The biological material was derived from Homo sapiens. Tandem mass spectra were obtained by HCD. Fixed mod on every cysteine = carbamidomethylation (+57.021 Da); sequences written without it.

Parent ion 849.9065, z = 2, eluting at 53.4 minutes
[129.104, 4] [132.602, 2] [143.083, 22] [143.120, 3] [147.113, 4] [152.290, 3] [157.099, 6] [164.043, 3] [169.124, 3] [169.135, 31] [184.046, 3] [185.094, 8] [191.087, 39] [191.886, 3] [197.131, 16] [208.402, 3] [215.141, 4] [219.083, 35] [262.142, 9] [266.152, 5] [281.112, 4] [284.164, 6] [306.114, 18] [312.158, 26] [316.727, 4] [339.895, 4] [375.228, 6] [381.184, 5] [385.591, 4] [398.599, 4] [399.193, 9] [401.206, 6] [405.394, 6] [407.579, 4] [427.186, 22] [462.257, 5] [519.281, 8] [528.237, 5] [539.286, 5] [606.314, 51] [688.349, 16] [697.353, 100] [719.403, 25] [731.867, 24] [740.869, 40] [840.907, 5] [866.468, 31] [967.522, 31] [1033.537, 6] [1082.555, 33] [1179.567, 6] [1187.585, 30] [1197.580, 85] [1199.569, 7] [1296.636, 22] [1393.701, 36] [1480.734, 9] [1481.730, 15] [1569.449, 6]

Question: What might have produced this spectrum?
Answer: SMSPVDDTFISGSLDK, 0.99

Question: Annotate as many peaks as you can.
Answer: y1 = 147.113, y2 = 262.142, y3 = 375.228, y4 = 462.257, y5 = 519.281, y6 = 606.314, y7 = 719.403, y8 = 866.468, y9 = 967.522, y10 = 1082.555, y11 = 1197.580, y12 = 1296.636, y13 = 1393.701, y13++ = 697.353, y14 = 1480.734, y14++ = 740.869, b2 = 219.083, b3 = 306.114, y1-H2O = 129.104, y11-H2O = 1179.567, y13-H2O++ = 688.349, y14-H2O++ = 731.867, a2 = 191.087, precursor-H2O++ = 840.907, internal SP-CO = 157.099, internal PV-CO = 169.135, internal SP = 185.094, internal PV = 197.131, internal SPV-H2O = 266.152, internal SPV = 284.164, internal PVD = 312.158, internal SPVD = 399.193, internal PVDD = 427.186, internal PVDDT = 528.237, y14 13C = 1481.730

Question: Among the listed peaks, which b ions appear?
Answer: b2 and b3.